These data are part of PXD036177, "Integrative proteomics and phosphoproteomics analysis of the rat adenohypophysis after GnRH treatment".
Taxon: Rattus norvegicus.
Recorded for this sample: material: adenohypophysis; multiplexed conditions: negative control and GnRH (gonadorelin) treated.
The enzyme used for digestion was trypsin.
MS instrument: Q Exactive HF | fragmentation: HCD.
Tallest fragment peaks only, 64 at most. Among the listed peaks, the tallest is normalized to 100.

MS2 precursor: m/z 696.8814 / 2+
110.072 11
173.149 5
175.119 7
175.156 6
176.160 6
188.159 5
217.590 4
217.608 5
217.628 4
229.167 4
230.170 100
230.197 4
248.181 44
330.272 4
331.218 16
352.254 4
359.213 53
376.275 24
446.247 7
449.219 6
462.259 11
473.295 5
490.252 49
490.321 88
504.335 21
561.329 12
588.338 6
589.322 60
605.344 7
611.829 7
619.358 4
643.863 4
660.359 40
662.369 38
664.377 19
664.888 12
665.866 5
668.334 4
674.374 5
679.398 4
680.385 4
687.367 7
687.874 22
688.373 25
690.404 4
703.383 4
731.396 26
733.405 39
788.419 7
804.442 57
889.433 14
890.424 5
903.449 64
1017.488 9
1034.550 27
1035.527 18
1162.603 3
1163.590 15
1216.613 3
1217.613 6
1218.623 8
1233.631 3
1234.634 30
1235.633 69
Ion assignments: y1+ at 376.275, y2+ at 490.321, y3+ at 605.344, y4+ at 662.369, y5+ at 733.405, y6+ at 804.442, y8+ at 1034.550, b1+ at 359.213, b2+ at 490.252, b3+ at 589.322, b4+ at 660.359, b5+ at 731.396, b6+ at 788.419, b7+ at 903.449, b8+ at 1017.488, y2-NH3+ at 473.295, a1+ at 331.218, a2+ at 462.259, a3+ at 561.329, precursor-H2O++ at 687.874, precursor-NH3++ at 688.373, cleaved tag at 230.170
Best candidate: [TMT6plex]-EMVAAGDNK[TMT6plex]
Confidence in the match: near certain
Mass error: -0.1 ppm; Backbone bonds with an ion: 8 of 8; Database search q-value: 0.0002; Residues whose order the peaks leave open: none